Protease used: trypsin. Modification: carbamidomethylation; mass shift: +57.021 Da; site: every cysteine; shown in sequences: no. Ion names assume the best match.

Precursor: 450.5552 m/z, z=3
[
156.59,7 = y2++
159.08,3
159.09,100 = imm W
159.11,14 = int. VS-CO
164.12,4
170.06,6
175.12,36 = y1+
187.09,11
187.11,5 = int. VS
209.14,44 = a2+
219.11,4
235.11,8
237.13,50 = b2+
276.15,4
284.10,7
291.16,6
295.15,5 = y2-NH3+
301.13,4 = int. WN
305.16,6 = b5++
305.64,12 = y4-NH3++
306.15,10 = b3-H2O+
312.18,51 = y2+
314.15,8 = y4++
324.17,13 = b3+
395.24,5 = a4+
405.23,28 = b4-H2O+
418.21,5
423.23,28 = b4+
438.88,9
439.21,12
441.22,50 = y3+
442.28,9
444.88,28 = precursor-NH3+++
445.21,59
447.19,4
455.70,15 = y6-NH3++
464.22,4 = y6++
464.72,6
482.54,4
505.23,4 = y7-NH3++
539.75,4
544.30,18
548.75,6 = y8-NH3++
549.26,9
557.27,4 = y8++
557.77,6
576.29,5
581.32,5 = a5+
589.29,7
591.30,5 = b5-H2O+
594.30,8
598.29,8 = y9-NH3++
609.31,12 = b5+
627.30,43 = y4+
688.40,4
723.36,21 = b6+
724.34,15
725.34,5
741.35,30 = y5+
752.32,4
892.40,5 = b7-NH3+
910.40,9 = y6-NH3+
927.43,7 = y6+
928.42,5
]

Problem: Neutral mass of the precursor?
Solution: Mass (neutral) 1348.644 Da, computed as (m/z − 1.00728) × 3.

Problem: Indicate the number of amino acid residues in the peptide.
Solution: 10 residues long.

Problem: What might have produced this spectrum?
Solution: HVSVWNWEHR
Estimated confidence: 99%

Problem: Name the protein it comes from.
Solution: Transducin/WD40 repeat-like superfamily protein (TWD40-2, F4KIH8), residues 34 to 43 (not unique: other genes encoding it, 4).